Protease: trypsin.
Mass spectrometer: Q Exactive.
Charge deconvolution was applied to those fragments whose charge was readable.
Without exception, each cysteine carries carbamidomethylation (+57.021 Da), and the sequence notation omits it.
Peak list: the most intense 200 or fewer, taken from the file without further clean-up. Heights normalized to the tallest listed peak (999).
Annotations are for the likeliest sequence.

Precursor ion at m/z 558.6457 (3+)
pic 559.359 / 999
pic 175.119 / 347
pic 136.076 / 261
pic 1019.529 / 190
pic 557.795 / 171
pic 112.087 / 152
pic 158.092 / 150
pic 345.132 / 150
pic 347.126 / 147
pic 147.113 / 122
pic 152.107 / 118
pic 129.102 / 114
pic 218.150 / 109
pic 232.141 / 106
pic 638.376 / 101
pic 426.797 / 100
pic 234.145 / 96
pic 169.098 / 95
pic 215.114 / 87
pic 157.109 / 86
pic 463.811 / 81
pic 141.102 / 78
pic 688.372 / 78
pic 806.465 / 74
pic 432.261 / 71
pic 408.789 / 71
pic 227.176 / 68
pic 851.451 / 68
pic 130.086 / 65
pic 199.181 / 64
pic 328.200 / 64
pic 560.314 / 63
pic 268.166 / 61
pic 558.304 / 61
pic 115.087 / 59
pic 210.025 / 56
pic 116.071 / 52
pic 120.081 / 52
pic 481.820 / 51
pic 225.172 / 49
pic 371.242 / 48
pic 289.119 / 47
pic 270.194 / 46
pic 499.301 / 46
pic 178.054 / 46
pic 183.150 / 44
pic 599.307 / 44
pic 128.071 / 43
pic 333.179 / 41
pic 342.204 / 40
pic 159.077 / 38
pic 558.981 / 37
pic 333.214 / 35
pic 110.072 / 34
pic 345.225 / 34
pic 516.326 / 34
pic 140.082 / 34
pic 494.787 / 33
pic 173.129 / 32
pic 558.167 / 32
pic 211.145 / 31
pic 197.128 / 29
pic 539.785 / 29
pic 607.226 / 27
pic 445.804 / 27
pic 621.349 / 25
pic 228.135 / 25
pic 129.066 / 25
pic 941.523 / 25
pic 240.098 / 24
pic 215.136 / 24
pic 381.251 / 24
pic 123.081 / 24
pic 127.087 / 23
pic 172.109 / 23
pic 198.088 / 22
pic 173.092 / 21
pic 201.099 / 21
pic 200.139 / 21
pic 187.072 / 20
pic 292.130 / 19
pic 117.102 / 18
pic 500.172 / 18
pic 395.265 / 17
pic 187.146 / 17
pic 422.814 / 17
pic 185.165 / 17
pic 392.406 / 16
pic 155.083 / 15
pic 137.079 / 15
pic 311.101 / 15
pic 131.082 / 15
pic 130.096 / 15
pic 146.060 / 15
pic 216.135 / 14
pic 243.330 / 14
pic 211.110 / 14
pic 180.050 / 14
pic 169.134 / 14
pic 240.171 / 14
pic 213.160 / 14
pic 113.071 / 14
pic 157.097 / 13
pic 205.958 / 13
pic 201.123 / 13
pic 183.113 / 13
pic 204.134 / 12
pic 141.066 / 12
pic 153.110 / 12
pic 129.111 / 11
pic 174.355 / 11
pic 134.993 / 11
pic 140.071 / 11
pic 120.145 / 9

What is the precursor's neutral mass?
Evaluating 3 × (m/z − 1.00728) gives 1672.915 Da.

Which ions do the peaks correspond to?
imm R-NH3 = 112.087, b2-NH3++ = 127.087, imm Y = 136.076, imm Y 13C = 137.079, y1-H2O+ = 157.109, y1-NH3+ = 158.092, y1+ = 175.119, y2-NH3+ = 215.114, y2+ = 232.141, b2+ = 270.194, b5++ = 328.200, y3+ = 345.225, b3+ = 371.242, y4+ = 432.261, b4+ = 499.301, y5+ = 560.314, b5-NH3+ = 638.376, y6+ = 688.372, b7-NH3+ = 806.465, y7+ = 851.451, y9+ = 1019.529

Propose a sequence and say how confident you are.
RLTQRPAYQQSIGR, 99%